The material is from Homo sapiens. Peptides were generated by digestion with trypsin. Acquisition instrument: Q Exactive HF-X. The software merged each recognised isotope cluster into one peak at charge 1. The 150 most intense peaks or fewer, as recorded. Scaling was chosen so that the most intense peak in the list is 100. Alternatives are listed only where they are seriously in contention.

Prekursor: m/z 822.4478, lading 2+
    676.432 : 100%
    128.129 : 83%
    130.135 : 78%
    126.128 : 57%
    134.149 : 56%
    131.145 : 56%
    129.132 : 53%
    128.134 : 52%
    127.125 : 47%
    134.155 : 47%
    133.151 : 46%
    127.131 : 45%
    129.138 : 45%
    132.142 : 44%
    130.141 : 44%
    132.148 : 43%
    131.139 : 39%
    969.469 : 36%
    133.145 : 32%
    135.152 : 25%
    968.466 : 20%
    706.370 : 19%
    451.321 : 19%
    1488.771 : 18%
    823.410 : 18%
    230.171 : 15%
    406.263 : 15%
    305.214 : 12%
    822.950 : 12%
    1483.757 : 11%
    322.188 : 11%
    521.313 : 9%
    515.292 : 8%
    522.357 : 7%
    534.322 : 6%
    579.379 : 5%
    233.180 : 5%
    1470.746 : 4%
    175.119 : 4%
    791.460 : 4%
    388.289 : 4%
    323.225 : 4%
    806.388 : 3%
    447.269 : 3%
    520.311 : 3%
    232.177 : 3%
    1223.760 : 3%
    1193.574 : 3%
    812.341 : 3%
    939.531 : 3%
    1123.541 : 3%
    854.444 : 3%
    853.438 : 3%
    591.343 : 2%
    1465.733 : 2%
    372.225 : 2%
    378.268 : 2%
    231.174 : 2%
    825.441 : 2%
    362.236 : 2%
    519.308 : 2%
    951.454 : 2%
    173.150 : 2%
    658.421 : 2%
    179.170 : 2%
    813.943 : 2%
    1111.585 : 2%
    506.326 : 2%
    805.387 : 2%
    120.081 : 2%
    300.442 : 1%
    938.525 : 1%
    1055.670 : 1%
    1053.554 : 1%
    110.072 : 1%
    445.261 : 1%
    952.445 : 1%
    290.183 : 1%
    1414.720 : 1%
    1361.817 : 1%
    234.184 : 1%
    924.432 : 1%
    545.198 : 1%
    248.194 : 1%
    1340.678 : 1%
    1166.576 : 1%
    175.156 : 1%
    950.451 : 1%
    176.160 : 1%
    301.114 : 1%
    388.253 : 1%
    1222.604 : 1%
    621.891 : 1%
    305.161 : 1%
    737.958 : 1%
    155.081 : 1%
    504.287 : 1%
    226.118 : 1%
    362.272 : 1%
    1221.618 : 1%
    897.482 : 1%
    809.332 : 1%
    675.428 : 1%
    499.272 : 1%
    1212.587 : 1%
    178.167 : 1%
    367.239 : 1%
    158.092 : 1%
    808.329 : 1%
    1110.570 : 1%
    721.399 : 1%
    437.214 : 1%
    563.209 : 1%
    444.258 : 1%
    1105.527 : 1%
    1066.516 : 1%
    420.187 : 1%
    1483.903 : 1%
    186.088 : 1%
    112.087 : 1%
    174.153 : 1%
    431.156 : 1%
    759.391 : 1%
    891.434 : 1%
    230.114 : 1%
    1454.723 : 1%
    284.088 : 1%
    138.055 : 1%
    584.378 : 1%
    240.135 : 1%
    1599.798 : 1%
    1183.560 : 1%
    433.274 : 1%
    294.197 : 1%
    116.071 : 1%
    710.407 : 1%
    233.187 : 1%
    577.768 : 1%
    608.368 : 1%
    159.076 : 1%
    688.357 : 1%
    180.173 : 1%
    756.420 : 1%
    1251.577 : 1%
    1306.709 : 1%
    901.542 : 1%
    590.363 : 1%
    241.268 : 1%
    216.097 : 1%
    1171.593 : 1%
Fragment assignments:
120.081 → immonium F
126.128 → reporter ion
127.125 → reporter ion
127.131 → reporter ion
128.129 → reporter ion
128.134 → reporter ion
129.132 → reporter ion
129.138 → reporter ion
130.135 → reporter ion
130.141 → reporter ion
131.139 → reporter ion
131.145 → reporter ion
132.142 → reporter ion
132.148 → reporter ion
133.145 → reporter ion
133.151 → reporter ion
134.149 → reporter ion
134.155 → reporter ion
135.152 → reporter ion
155.081 → internal PG
158.092 → internal QG-CO
186.088 → internal QG
226.118 → internal PGA
301.114 → internal QGD
305.214 → cleaved tag
378.268 → a1
406.263 → b1
451.321 → y1
506.326 → a2
522.357 → y2
534.322 → b2
579.379 → y3
591.343 → b3
658.421 → y4-H2O
676.432 → y4
688.357 → b4-H2O
706.370 → b4
791.460 → y5
813.943 → p-NH3^2
825.441 → a5
853.438 → b5
854.444 → b5 M+1
938.525 → y6
950.451 → b6-H2O
968.466 → b6
1053.554 → y7
1110.570 → y8
1193.574 → b9
1221.618 → y9-NH3
Putative peptide: [TMTpro]-TQGDFDPGAK[TMTpro]
Match probability: 99%
Formula: C60[13C]14H116N14[15N]4O23 | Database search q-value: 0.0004 | Protein's organism: Homo sapiens | Neutral mass: 1642.881 Da | Stretches of unproven order: none